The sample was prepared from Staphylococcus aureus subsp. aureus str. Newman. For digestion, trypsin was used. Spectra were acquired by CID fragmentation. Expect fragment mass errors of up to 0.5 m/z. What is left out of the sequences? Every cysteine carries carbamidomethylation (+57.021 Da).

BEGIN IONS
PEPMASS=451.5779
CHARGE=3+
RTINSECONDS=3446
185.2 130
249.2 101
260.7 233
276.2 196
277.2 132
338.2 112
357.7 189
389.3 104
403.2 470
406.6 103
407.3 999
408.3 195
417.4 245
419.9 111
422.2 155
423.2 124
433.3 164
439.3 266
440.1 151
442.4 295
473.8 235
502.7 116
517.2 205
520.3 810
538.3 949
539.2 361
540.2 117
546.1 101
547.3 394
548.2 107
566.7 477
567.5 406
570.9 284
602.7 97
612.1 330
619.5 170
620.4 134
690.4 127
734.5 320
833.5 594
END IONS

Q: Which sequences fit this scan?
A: {"LVKDYDVIMTR": "99%"}

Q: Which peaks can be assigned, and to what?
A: 185.2: a2, 260.7: y4++, 276.2: y2, 389.3: y3-H2O, 407.3: y3, 408.3: y3 M+1, 417.4: b7++, 439.3: b4-NH3, 473.8: b8++, 520.3: y4, 570.9: y9++, 619.5: y5 or b5, 734.5: y6 or b6, 833.5: b7